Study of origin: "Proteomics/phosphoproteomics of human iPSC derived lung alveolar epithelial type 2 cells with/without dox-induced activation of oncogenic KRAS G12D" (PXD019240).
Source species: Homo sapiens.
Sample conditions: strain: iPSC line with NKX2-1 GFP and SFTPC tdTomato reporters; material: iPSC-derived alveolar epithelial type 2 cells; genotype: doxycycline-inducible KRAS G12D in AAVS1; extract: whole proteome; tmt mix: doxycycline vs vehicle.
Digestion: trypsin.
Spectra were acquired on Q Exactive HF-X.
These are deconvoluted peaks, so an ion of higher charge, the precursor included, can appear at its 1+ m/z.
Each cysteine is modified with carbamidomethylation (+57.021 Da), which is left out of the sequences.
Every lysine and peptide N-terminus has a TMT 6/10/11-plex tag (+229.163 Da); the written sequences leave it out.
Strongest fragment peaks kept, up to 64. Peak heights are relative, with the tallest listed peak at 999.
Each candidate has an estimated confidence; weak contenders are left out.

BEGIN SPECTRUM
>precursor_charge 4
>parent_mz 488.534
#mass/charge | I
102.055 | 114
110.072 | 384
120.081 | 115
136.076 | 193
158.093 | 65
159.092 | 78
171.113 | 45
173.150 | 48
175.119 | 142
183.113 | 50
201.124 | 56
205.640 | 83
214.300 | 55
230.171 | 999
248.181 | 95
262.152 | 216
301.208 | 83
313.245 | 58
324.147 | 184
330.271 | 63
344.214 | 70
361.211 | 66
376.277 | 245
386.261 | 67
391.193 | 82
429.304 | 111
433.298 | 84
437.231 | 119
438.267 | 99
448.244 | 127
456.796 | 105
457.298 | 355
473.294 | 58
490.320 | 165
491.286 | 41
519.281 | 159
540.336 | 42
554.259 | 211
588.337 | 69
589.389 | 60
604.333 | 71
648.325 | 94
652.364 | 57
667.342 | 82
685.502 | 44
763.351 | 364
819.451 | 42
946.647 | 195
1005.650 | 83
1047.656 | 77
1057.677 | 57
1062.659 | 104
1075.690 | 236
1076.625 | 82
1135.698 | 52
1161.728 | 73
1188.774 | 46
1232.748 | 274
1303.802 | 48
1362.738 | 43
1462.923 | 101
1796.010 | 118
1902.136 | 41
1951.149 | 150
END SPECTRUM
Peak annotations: y1+ (376.277); y2+ (490.320); y3+ (589.389); y4+ (946.647); y5+ (1075.690); y6+ (1188.774); y7+ (1303.802); b1+ (361.211); b2+ (448.244); b3+ (519.281); b4+ (648.325); b5+ (763.351); b8+ (1362.738); y2-NH3+ (473.294); y5-H2O+ (1057.677); a3+ (491.286); Imm-E (102.055); intact tag (230.171)
ID: MSAEDIEKVNK (prob. 99%)
PTMs: only the fixed ones | Elemental formula: C76[13C]12H150N17[15N]3O26S | Calculated monoisotopic mass: 1950.1064 Da | Stretches of unproven order: none